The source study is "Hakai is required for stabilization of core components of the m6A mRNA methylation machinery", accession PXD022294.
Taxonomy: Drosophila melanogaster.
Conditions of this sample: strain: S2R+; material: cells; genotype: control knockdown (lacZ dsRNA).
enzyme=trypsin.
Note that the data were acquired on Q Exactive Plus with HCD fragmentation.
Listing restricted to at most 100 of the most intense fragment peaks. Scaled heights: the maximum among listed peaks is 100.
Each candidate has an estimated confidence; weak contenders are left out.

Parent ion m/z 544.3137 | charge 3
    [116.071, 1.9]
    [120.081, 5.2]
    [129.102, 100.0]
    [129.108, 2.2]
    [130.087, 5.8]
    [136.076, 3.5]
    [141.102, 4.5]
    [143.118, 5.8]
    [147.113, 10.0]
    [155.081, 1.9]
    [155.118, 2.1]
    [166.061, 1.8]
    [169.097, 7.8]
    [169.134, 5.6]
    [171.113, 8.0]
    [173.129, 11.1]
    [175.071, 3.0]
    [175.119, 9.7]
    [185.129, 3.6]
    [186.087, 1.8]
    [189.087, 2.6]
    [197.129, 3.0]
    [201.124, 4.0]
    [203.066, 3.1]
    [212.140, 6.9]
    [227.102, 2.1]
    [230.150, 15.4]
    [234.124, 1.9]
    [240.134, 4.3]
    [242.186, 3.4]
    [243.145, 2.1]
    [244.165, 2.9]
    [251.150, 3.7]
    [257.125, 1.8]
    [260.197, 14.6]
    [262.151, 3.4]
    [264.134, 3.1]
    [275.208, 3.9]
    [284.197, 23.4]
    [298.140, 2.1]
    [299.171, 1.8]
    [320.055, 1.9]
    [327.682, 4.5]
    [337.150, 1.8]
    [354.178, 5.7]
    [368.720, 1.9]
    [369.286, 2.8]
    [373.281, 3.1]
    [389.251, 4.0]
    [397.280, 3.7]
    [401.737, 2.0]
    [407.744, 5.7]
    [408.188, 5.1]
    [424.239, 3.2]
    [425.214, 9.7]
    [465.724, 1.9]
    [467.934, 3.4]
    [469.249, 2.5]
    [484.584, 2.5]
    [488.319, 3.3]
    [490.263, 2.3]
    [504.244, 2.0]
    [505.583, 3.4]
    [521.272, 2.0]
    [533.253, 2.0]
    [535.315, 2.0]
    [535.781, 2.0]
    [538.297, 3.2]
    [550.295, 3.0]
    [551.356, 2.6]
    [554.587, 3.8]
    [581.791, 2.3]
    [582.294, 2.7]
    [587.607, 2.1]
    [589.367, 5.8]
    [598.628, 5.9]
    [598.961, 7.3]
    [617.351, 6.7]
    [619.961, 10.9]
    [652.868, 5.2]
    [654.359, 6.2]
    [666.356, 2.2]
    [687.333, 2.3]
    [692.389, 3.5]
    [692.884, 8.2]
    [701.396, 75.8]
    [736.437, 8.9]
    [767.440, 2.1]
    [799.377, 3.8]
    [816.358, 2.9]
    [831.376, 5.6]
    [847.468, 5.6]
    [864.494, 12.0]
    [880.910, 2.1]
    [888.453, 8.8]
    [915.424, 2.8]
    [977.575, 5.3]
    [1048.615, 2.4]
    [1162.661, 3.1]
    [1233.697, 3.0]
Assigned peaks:
147.113  y1 +K
275.208  y2 +K
389.251  y3 +N
488.319  y4 +V
589.367  y5 +T
736.437  y6 +F
368.720  y6++
864.494  y7 +Q
977.575  y8 +I
1048.615  y9 +A
1162.661  y10 +N
1233.697  y11 +A
617.351  y11++
652.868  y12++ +A
701.396  y13++ +P
467.934  y13+++
230.150  b2 +TK
654.359  b7
327.682  b7++
767.440  b8 +I
129.102  y1-H2O
130.087  y1-NH3
847.468  y7-NH3
424.239  y7-NH3++
692.389  y13-H2O++
692.884  y13-NH3++
212.140  b2-H2O
240.134  int(PAA)
257.125  int(AAN)
299.171  int(NAI)
354.178  int(PAAN)
425.214  int(PAANA)
490.263  int(IQFT)
538.297  int(PAANAI)
120.081  imm(F)
Possible sequences:
#1 TKPAANAIQFTVNKK (confident)
PTMs: none
Calculated monoisotopic mass: 1629.9202 Da
Precursor error: -0.6 ppm
Bond coverage: 13 of 14
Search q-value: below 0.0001
Protein: Ribonucleoside-diphosphate reductase large subunit (RnrL, P48591)
Residues the ladder does not order: T1-K2